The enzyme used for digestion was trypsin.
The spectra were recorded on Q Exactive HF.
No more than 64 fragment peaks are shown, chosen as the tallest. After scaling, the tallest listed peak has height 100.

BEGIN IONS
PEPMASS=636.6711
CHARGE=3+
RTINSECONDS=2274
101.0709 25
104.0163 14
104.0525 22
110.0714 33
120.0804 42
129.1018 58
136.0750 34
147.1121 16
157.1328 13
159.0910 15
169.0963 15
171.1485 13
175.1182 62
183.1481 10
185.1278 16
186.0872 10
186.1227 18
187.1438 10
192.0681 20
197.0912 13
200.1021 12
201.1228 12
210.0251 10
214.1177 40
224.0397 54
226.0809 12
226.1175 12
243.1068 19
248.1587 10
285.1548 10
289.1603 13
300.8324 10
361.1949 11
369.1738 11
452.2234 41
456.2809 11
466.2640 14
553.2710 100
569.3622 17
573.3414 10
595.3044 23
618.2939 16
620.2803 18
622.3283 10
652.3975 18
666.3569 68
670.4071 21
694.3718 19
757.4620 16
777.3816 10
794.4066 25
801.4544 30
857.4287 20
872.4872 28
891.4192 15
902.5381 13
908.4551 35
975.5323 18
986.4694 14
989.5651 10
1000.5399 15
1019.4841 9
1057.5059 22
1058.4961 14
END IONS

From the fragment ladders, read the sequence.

The precursor, m/z 636.6711 with charge state 3+, has neutral mass 1906.991 Da.

y ions in order from the C-terminus, measured from water plus a proton (19.018):
y1 175.1182: +156.1004 = R
y2 289.1603: +114.0421 = N
y3 452.2234: +163.0631 = Y
y4 553.2710: +101.0476 = T
y5 666.3569: +113.0859 = L/I
y6 794.4066: +128.0497 = Q
y7 908.4551: +114.0485 = N
Interval from the last y ion to the full peptide (MH+): 999.54 = a gap, left open

b series (read from the N-terminus; start 1.007, a proton):
b? 456.2809: +455.2736 = a gap, left open
b? 569.3622: +113.0813 = L/I
b? 670.4071: +101.0449 = T
b? 801.4544: +131.0473 = M
b? 872.4872: +71.0328 = A
b? 1000.5399: +128.0527 = Q

Partial sequence: [455.2736 Da]LTMAQNQLTYNR. Any L could be I.

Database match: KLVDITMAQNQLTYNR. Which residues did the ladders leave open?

The gap of 455.2736 is KLVD, calculated 455.274.
Total: 1906.993 Da calculated, 1906.991 Da from the precursor.

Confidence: very strong, 99%
Peak labels: imm Q = 101.0709; imm M = 104.0525; imm Y = 136.0750; y1+ = 175.1182; int AQ = 200.1021; int QN = 243.1068; y2+ = 289.1603; y3+ = 452.2234; b4+ = 456.2809; y4+ = 553.2710; b5+ = 569.3622; b6-H2O+ = 652.3975; y5+ = 666.3569; b6+ = 670.4071; y6-NH3+ = 777.3816; y6+ = 794.4066; b7+ = 801.4544; b8+ = 872.4872; y7-NH3+ = 891.4192; y7+ = 908.4551; b9+ = 1000.5399; y8-NH3+ = 1019.4841
Probably co-isolated: VNAEYVEAFTK (2+), giving y1+ = 147.1121; b2+ = 214.1177; y2+ = 248.1587; b3+ = 285.1548; y4+ = 466.2640; y5+ = 595.3044; y6+ = 694.3718